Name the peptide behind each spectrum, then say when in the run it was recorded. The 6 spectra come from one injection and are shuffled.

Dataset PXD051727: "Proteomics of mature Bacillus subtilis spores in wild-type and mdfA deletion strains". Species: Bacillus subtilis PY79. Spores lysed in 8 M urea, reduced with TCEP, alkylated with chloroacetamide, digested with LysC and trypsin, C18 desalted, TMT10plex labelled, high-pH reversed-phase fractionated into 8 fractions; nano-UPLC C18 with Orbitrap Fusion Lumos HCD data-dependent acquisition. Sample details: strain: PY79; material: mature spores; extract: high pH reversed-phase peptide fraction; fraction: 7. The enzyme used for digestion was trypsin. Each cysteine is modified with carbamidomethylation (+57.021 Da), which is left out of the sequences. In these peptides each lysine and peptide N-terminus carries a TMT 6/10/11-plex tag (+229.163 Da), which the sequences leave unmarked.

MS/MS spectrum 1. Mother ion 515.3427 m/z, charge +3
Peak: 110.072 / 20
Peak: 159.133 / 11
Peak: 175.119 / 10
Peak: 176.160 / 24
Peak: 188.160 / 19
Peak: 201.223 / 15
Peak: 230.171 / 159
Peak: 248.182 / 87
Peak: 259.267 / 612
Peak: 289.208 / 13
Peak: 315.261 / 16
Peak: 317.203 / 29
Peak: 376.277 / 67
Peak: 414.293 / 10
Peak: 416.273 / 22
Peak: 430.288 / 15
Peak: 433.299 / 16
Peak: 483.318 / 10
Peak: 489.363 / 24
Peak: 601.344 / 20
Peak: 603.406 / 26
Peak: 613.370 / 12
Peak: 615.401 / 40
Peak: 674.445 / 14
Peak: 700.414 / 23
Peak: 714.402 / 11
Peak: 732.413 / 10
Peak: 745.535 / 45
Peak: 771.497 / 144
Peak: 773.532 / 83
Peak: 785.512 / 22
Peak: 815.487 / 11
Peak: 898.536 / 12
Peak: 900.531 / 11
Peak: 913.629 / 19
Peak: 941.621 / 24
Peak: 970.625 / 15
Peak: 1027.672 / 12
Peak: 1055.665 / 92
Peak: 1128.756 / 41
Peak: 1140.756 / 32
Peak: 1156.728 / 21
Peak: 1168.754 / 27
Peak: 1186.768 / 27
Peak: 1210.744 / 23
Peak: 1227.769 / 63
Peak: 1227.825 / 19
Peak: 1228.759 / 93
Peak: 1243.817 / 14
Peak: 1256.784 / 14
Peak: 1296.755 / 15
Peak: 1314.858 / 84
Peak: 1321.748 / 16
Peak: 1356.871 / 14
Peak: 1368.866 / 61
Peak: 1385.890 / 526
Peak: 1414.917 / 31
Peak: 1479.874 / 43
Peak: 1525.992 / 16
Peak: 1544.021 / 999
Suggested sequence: SVKPANIK - very strong, 99%
Fragment matches:
Peak: 110.072 / 20 (none)
Peak: 159.133 / 11 (none)
Peak: 175.119 / 10 (none)
Peak: 176.160 / 24 (none)
Peak: 188.160 / 19 (none)
Peak: 201.223 / 15 (none)
Peak: 230.171 / 159 (intact tag)
Peak: 248.182 / 87 (none)
Peak: 259.267 / 612 (none)
Peak: 289.208 / 13 (a1)
Peak: 315.261 / 16 (none)
Peak: 317.203 / 29 (b1)
Peak: 376.277 / 67 (y1)
Peak: 414.293 / 10 (none)
Peak: 416.273 / 22 (b2)
Peak: 430.288 / 15 (none)
Peak: 433.299 / 16 (none)
Peak: 483.318 / 10 (none)
Peak: 489.363 / 24 (y2)
Peak: 601.344 / 20 (none)
Peak: 603.406 / 26 (y3)
Peak: 613.370 / 12 (none)
Peak: 615.401 / 40 (none)
Peak: 674.445 / 14 (y4)
Peak: 700.414 / 23 (none)
Peak: 714.402 / 11 (none)
Peak: 732.413 / 10 (none)
Peak: 745.535 / 45 (a3)
Peak: 771.497 / 144 (y5)
Peak: 773.532 / 83 (b3)
Peak: 785.512 / 22 (none)
Peak: 815.487 / 11 (none)
Peak: 898.536 / 12 (none)
Peak: 900.531 / 11 (none)
Peak: 913.629 / 19 (a5)
Peak: 941.621 / 24 (b5)
Peak: 970.625 / 15 (none)
Peak: 1027.672 / 12 (a6)
Peak: 1055.665 / 92 (b6)
Peak: 1128.756 / 41 (y6)
Peak: 1140.756 / 32 (a7)
Peak: 1156.728 / 21 (none)
Peak: 1168.754 / 27 (b7)
Peak: 1186.768 / 27 (none)
Peak: 1210.744 / 23 (none)
Peak: 1227.769 / 63 (none)
Peak: 1227.825 / 19 (y7)
Peak: 1228.759 / 93 (none)
Peak: 1243.817 / 14 (none)
Peak: 1256.784 / 14 (none)
Peak: 1296.755 / 15 (none)
Peak: 1314.858 / 84 (none)
Peak: 1321.748 / 16 (none)
Peak: 1356.871 / 14 (none)
Peak: 1368.866 / 61 (none)
Peak: 1385.890 / 526 (none)
Peak: 1414.917 / 31 (none)
Peak: 1479.874 / 43 (none)
Peak: 1525.992 / 16 (none)
Peak: 1544.021 / 999 (precursor)
RT: 37.5 min

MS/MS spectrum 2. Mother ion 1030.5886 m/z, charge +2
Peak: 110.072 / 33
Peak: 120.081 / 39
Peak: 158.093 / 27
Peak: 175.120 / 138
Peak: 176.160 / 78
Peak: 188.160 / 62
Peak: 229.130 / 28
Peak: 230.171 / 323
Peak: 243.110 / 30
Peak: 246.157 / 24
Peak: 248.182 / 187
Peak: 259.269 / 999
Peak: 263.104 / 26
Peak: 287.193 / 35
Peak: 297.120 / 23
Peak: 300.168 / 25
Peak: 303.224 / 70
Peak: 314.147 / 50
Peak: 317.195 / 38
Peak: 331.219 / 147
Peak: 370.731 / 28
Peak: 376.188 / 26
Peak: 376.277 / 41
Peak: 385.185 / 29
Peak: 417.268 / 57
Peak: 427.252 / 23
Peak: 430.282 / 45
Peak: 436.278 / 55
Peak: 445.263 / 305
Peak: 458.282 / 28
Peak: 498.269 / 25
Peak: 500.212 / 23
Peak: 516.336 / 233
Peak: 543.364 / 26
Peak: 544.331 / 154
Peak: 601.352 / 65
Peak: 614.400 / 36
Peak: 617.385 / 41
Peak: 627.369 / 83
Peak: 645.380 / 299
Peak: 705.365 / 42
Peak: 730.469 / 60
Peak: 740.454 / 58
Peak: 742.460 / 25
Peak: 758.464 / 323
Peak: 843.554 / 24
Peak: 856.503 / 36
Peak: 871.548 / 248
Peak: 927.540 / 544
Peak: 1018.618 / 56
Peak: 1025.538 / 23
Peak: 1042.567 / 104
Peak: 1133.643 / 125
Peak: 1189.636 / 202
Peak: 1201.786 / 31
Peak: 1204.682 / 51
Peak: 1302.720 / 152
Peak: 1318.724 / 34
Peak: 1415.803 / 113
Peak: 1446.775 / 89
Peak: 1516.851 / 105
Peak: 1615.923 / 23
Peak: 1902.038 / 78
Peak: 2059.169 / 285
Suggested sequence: TNVTLIFN[Deamidated]ANQALLAAR - very strong, 99%
Fragment matches:
Peak: 110.072 / 33 (none)
Peak: 120.081 / 39 (imm(F))
Peak: 158.093 / 27 (y1-NH3)
Peak: 175.120 / 138 (y1)
Peak: 176.160 / 78 (none)
Peak: 188.160 / 62 (none)
Peak: 229.130 / 28 (y2-NH3)
Peak: 230.171 / 323 (intact tag)
Peak: 243.110 / 30 (int NQ)
Peak: 246.157 / 24 (y2)
Peak: 248.182 / 187 (none)
Peak: 259.269 / 999 (none)
Peak: 263.104 / 26 (int FN[Deamidated])
Peak: 287.193 / 35 (none)
Peak: 297.120 / 23 (none)
Peak: 300.168 / 25 (y3-NH3)
Peak: 303.224 / 70 (a1)
Peak: 314.147 / 50 (int ANQ)
Peak: 317.195 / 38 (y3)
Peak: 331.219 / 147 (b1)
Peak: 370.731 / 28 (none)
Peak: 376.188 / 26 (int IFN[Deamidated])
Peak: 376.277 / 41 (none)
Peak: 385.185 / 29 (int ANQA)
Peak: 417.268 / 57 (a2)
Peak: 427.252 / 23 (b2-H2O)
Peak: 430.282 / 45 (y4)
Peak: 436.278 / 55 (none)
Peak: 445.263 / 305 (b2)
Peak: 458.282 / 28 (none)
Peak: 498.269 / 25 (none)
Peak: 500.212 / 23 (none)
Peak: 516.336 / 233 (a3)
Peak: 543.364 / 26 (y5)
Peak: 544.331 / 154 (b3)
Peak: 601.352 / 65 (none)
Peak: 614.400 / 36 (y6)
Peak: 617.385 / 41 (a4)
Peak: 627.369 / 83 (b4-H2O)
Peak: 645.380 / 299 (b4)
Peak: 705.365 / 42 (none)
Peak: 730.469 / 60 (a5)
Peak: 740.454 / 58 (b5-H2O)
Peak: 742.460 / 25 (y7)
Peak: 758.464 / 323 (b5)
Peak: 843.554 / 24 (a6)
Peak: 856.503 / 36 (y8)
Peak: 871.548 / 248 (b6)
Peak: 927.540 / 544 (y9)
Peak: 1018.618 / 56 (b7)
Peak: 1025.538 / 23 (y10-NH3)
Peak: 1042.567 / 104 (y10)
Peak: 1133.643 / 125 (b8)
Peak: 1189.636 / 202 (y11)
Peak: 1201.786 / 31 (none)
Peak: 1204.682 / 51 (b9)
Peak: 1302.720 / 152 (y12)
Peak: 1318.724 / 34 (b10)
Peak: 1415.803 / 113 (y13)
Peak: 1446.775 / 89 (b11)
Peak: 1516.851 / 105 (y14)
Peak: 1615.923 / 23 (y15)
Peak: 1902.038 / 78 (none)
Peak: 2059.169 / 285 (none)
RT: 93.9 min

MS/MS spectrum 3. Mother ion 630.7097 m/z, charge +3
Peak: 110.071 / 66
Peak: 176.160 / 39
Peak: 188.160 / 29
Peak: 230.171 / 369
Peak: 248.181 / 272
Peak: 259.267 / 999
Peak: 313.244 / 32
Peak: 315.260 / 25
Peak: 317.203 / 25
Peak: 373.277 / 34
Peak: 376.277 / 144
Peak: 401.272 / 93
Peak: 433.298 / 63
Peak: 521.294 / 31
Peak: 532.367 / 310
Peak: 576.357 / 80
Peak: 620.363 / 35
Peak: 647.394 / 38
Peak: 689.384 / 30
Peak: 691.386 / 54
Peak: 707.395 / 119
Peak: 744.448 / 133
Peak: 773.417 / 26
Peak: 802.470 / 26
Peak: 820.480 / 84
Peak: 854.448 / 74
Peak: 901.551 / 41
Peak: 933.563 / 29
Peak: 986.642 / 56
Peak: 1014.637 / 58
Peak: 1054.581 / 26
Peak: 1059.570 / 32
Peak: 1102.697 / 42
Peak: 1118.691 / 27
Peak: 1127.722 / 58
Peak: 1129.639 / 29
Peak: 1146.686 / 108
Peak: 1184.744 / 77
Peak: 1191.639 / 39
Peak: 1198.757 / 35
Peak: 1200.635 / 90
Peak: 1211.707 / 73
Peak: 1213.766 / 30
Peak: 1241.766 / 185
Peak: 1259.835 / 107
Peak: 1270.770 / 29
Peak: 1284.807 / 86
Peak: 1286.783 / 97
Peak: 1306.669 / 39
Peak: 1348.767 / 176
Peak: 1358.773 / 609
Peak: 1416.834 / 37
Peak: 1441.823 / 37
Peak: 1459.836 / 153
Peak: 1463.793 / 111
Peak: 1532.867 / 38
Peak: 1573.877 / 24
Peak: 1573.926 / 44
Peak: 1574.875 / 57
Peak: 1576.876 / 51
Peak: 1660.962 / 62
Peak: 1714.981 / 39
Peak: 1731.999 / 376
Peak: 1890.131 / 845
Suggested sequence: SGFVSIIGRPN[Deamidated]VGK - very strong, 99%
Fragment matches:
Peak: 110.071 / 66 (none)
Peak: 176.160 / 39 (none)
Peak: 188.160 / 29 (none)
Peak: 230.171 / 369 (intact tag)
Peak: 248.181 / 272 (none)
Peak: 259.267 / 999 (none)
Peak: 313.244 / 32 (none)
Peak: 315.260 / 25 (none)
Peak: 317.203 / 25 (b1)
Peak: 373.277 / 34 (none)
Peak: 376.277 / 144 (y1)
Peak: 401.272 / 93 (none)
Peak: 433.298 / 63 (y2)
Peak: 521.294 / 31 (b3)
Peak: 532.367 / 310 (y3)
Peak: 576.357 / 80 (none)
Peak: 620.363 / 35 (b4)
Peak: 647.394 / 38 (y4)
Peak: 689.384 / 30 (b5-H2O)
Peak: 691.386 / 54 (none)
Peak: 707.395 / 119 (b5)
Peak: 744.448 / 133 (y5)
Peak: 773.417 / 26 (none)
Peak: 802.470 / 26 (b6-H2O)
Peak: 820.480 / 84 (b6)
Peak: 854.448 / 74 (none)
Peak: 901.551 / 41 (none)
Peak: 933.563 / 29 (b7)
Peak: 986.642 / 56 (none)
Peak: 1014.637 / 58 (none)
Peak: 1054.581 / 26 (none)
Peak: 1059.570 / 32 (none)
Peak: 1102.697 / 42 (none)
Peak: 1118.691 / 27 (a9)
Peak: 1127.722 / 58 (none)
Peak: 1129.639 / 29 (none)
Peak: 1146.686 / 108 (b9)
Peak: 1184.744 / 77 (none)
Peak: 1191.639 / 39 (none)
Peak: 1198.757 / 35 (none)
Peak: 1200.635 / 90 (none)
Peak: 1211.707 / 73 (none)
Peak: 1213.766 / 30 (none)
Peak: 1241.766 / 185 (none)
Peak: 1259.835 / 107 (none)
Peak: 1270.770 / 29 (y10)
Peak: 1284.807 / 86 (none)
Peak: 1286.783 / 97 (none)
Peak: 1306.669 / 39 (none)
Peak: 1348.767 / 176 (none)
Peak: 1358.773 / 609 (b11)
Peak: 1416.834 / 37 (none)
Peak: 1441.823 / 37 (none)
Peak: 1459.836 / 153 (none)
Peak: 1463.793 / 111 (none)
Peak: 1532.867 / 38 (none)
Peak: 1573.877 / 24 (none)
Peak: 1573.926 / 44 (y13)
Peak: 1574.875 / 57 (none)
Peak: 1576.876 / 51 (none)
Peak: 1660.962 / 62 (none)
Peak: 1714.981 / 39 (none)
Peak: 1731.999 / 376 (none)
Peak: 1890.131 / 845 (precursor)
RT: 66.2 min

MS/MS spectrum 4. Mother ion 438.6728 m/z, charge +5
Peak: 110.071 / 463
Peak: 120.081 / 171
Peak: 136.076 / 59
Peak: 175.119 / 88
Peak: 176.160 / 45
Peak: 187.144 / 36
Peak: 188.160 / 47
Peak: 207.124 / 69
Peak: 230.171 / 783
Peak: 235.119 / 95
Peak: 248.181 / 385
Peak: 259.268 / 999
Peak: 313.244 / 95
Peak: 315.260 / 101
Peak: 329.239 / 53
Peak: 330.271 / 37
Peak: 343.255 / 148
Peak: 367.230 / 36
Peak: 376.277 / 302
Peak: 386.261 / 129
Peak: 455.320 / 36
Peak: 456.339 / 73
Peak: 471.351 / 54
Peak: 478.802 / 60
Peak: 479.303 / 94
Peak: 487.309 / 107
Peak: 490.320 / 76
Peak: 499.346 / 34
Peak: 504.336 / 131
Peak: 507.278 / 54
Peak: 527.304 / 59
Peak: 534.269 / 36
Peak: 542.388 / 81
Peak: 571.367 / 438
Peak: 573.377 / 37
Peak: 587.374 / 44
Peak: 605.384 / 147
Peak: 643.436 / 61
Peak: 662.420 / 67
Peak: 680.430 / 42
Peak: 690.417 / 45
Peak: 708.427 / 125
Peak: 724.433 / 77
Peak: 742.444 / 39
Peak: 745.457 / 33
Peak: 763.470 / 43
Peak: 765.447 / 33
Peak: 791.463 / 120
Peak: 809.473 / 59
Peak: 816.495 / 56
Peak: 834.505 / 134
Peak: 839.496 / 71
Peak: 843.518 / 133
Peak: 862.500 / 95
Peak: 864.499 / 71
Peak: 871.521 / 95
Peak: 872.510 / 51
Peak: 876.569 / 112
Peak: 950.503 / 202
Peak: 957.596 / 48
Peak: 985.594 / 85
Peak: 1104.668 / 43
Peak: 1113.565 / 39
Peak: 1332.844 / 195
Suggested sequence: IIDHTALKPHTQK - very strong, 99%
Fragment matches:
Peak: 110.071 / 463 (imm(H))
Peak: 120.081 / 171 (none)
Peak: 136.076 / 59 (none)
Peak: 175.119 / 88 (none)
Peak: 176.160 / 45 (none)
Peak: 187.144 / 36 (none)
Peak: 188.160 / 47 (none)
Peak: 207.124 / 69 (none)
Peak: 230.171 / 783 (intact tag)
Peak: 235.119 / 95 (none)
Peak: 248.181 / 385 (none)
Peak: 259.268 / 999 (none)
Peak: 313.244 / 95 (none)
Peak: 315.260 / 101 (a1)
Peak: 329.239 / 53 (none)
Peak: 330.271 / 37 (none)
Peak: 343.255 / 148 (b1)
Peak: 367.230 / 36 (none)
Peak: 376.277 / 302 (y1)
Peak: 386.261 / 129 (none)
Peak: 455.320 / 36 (none)
Peak: 456.339 / 73 (b2)
Peak: 471.351 / 54 (none)
Peak: 478.802 / 60 (none)
Peak: 479.303 / 94 (none)
Peak: 487.309 / 107 (y2-NH3)
Peak: 490.320 / 76 (none)
Peak: 499.346 / 34 (none)
Peak: 504.336 / 131 (y2)
Peak: 507.278 / 54 (none)
Peak: 527.304 / 59 (none)
Peak: 534.269 / 36 (none)
Peak: 542.388 / 81 (int ALK)
Peak: 571.367 / 438 (b3)
Peak: 573.377 / 37 (none)
Peak: 587.374 / 44 (y3-H2O)
Peak: 605.384 / 147 (y3)
Peak: 643.436 / 61 (int TALK)
Peak: 662.420 / 67 (none)
Peak: 680.430 / 42 (a4)
Peak: 690.417 / 45 (b4-H2O)
Peak: 708.427 / 125 (b4)
Peak: 724.433 / 77 (y4-H2O)
Peak: 742.444 / 39 (y4)
Peak: 745.457 / 33 (none)
Peak: 763.470 / 43 (none)
Peak: 765.447 / 33 (none)
Peak: 791.463 / 120 (b5-H2O)
Peak: 809.473 / 59 (b5)
Peak: 816.495 / 56 (none)
Peak: 834.505 / 134 (b11-H2O++)
Peak: 839.496 / 71 (y5)
Peak: 843.518 / 133 (b11++)
Peak: 862.500 / 95 (b6-H2O)
Peak: 864.499 / 71 (none)
Peak: 871.521 / 95 (none)
Peak: 872.510 / 51 (none)
Peak: 876.569 / 112 (none)
Peak: 950.503 / 202 (none)
Peak: 957.596 / 48 (none)
Peak: 985.594 / 85 (none)
Peak: 1104.668 / 43 (none)
Peak: 1113.565 / 39 (none)
Peak: 1332.844 / 195 (b8-H2O)
RT: 39.8 min

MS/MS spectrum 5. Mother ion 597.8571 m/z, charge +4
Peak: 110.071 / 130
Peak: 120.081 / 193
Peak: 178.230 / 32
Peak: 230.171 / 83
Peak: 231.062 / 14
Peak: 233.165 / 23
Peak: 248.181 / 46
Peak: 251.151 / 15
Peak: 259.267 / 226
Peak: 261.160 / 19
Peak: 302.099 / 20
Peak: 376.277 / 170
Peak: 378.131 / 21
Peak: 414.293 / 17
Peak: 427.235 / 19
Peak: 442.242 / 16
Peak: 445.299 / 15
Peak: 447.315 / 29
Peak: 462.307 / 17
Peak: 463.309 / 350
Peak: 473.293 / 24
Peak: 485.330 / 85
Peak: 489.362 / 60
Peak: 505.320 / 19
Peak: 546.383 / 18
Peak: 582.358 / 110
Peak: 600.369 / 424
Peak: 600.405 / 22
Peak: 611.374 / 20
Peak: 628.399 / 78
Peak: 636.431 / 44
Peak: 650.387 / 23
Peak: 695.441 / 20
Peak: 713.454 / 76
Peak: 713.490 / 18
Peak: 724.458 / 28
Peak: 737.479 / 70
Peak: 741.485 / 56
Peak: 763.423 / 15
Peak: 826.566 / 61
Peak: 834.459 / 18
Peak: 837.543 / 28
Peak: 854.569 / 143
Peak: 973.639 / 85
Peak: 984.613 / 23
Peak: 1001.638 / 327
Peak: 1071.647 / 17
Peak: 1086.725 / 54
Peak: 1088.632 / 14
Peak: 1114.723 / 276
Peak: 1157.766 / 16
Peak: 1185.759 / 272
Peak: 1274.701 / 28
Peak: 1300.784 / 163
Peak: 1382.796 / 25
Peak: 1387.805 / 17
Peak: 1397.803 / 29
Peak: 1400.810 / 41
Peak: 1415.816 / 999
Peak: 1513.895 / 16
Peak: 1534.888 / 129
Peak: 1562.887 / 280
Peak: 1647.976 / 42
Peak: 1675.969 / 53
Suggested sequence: RLELLFLAN[Deamidated]DFLIHSK - very strong, 99%
Fragment matches:
Peak: 110.071 / 130 (imm(H))
Peak: 120.081 / 193 (imm(F))
Peak: 178.230 / 32 (none)
Peak: 230.171 / 83 (intact tag)
Peak: 231.062 / 14 (int N[Deamidated]D)
Peak: 233.165 / 23 (int LF-CO)
Peak: 248.181 / 46 (none)
Peak: 251.151 / 15 (int IH)
Peak: 259.267 / 226 (none)
Peak: 261.160 / 19 (int LF)
Peak: 302.099 / 20 (int AN[Deamidated]D)
Peak: 376.277 / 170 (y1)
Peak: 378.131 / 21 (int N[Deamidated]DF)
Peak: 414.293 / 17 (none)
Peak: 427.235 / 19 (none)
Peak: 442.242 / 16 (none)
Peak: 445.299 / 15 (y2-H2O)
Peak: 447.315 / 29 (none)
Peak: 462.307 / 17 (none)
Peak: 463.309 / 350 (y2)
Peak: 473.293 / 24 (none)
Peak: 485.330 / 85 (none)
Peak: 489.362 / 60 (none)
Peak: 505.320 / 19 (none)
Peak: 546.383 / 18 (none)
Peak: 582.358 / 110 (y3-H2O)
Peak: 600.369 / 424 (y3)
Peak: 600.405 / 22 (a3)
Peak: 611.374 / 20 (b3-NH3)
Peak: 628.399 / 78 (b3)
Peak: 636.431 / 44 (none)
Peak: 650.387 / 23 (none)
Peak: 695.441 / 20 (y4-H2O)
Peak: 713.454 / 76 (y4)
Peak: 713.490 / 18 (a4)
Peak: 724.458 / 28 (b4-NH3)
Peak: 737.479 / 70 (none)
Peak: 741.485 / 56 (b4)
Peak: 763.423 / 15 (none)
Peak: 826.566 / 61 (none)
Peak: 834.459 / 18 (none)
Peak: 837.543 / 28 (b5-NH3)
Peak: 854.569 / 143 (b5)
Peak: 973.639 / 85 (a6)
Peak: 984.613 / 23 (b6-NH3)
Peak: 1001.638 / 327 (b6)
Peak: 1071.647 / 17 (none)
Peak: 1086.725 / 54 (a7)
Peak: 1088.632 / 14 (y7)
Peak: 1114.723 / 276 (b7)
Peak: 1157.766 / 16 (a8)
Peak: 1185.759 / 272 (b8)
Peak: 1274.701 / 28 (y9)
Peak: 1300.784 / 163 (b9)
Peak: 1382.796 / 25 (none)
Peak: 1387.805 / 17 (none)
Peak: 1397.803 / 29 (b10-H2O)
Peak: 1400.810 / 41 (none)
Peak: 1415.816 / 999 (b10)
Peak: 1513.895 / 16 (none)
Peak: 1534.888 / 129 (a11)
Peak: 1562.887 / 280 (b11)
Peak: 1647.976 / 42 (a12)
Peak: 1675.969 / 53 (b12)
RT: 99.3 min

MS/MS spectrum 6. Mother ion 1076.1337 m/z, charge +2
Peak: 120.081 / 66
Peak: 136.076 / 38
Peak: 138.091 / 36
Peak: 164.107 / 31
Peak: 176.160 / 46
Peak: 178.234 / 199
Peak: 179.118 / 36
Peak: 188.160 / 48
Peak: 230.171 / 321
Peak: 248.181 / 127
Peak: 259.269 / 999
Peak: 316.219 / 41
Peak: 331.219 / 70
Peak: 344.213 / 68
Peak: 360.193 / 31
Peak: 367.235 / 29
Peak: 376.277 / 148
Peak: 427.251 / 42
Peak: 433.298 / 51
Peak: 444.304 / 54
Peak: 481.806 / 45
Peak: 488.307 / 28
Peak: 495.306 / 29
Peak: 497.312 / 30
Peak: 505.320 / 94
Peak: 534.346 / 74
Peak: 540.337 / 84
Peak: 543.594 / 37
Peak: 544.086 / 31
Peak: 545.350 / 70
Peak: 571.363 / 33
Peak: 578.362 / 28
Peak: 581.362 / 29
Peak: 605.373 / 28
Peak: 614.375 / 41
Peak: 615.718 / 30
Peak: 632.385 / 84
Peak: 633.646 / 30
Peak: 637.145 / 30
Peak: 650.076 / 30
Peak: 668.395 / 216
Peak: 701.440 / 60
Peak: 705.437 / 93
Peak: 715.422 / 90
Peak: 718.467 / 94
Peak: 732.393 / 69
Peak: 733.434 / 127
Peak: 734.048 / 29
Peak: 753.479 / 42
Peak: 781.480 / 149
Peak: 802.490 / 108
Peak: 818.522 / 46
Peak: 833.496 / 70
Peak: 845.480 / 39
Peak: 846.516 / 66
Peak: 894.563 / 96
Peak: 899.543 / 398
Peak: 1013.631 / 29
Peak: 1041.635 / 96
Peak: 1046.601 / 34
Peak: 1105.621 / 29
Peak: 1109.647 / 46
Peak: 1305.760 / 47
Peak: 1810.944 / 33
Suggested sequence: TLTSTLPVYLN[Deamidated]ALTGK - very strong, 99%
Fragment matches:
Peak: 120.081 / 66 (none)
Peak: 136.076 / 38 (imm(Y))
Peak: 138.091 / 36 (none)
Peak: 164.107 / 31 (none)
Peak: 176.160 / 46 (none)
Peak: 178.234 / 199 (none)
Peak: 179.118 / 36 (none)
Peak: 188.160 / 48 (none)
Peak: 230.171 / 321 (intact tag)
Peak: 248.181 / 127 (none)
Peak: 259.269 / 999 (none)
Peak: 316.219 / 41 (none)
Peak: 331.219 / 70 (b1)
Peak: 344.213 / 68 (none)
Peak: 360.193 / 31 (int PVY)
Peak: 367.235 / 29 (none)
Peak: 376.277 / 148 (y1)
Peak: 427.251 / 42 (none)
Peak: 433.298 / 51 (y2)
Peak: 444.304 / 54 (b2)
Peak: 481.806 / 45 (none)
Peak: 488.307 / 28 (none)
Peak: 495.306 / 29 (none)
Peak: 497.312 / 30 (none)
Peak: 505.320 / 94 (none)
Peak: 534.346 / 74 (y3)
Peak: 540.337 / 84 (none)
Peak: 543.594 / 37 (none)
Peak: 544.086 / 31 (none)
Peak: 545.350 / 70 (b3)
Peak: 571.363 / 33 (none)
Peak: 578.362 / 28 (none)
Peak: 581.362 / 29 (none)
Peak: 605.373 / 28 (none)
Peak: 614.375 / 41 (b4-H2O)
Peak: 615.718 / 30 (none)
Peak: 632.385 / 84 (b4)
Peak: 633.646 / 30 (none)
Peak: 637.145 / 30 (none)
Peak: 650.076 / 30 (none)
Peak: 668.395 / 216 (none)
Peak: 701.440 / 60 (y5-NH3)
Peak: 705.437 / 93 (a5)
Peak: 715.422 / 90 (b5-H2O)
Peak: 718.467 / 94 (y5)
Peak: 732.393 / 69 (none)
Peak: 733.434 / 127 (b5)
Peak: 734.048 / 29 (none)
Peak: 753.479 / 42 (none)
Peak: 781.480 / 149 (none)
Peak: 802.490 / 108 (none)
Peak: 818.522 / 46 (a6)
Peak: 833.496 / 70 (y6)
Peak: 845.480 / 39 (y14-H2O++)
Peak: 846.516 / 66 (b6)
Peak: 894.563 / 96 (none)
Peak: 899.543 / 398 (none)
Peak: 1013.631 / 29 (none)
Peak: 1041.635 / 96 (none)
Peak: 1046.601 / 34 (none)
Peak: 1105.621 / 29 (none)
Peak: 1109.647 / 46 (y8)
Peak: 1305.760 / 47 (y10)
Peak: 1810.944 / 33 (none)
RT: 101.4 min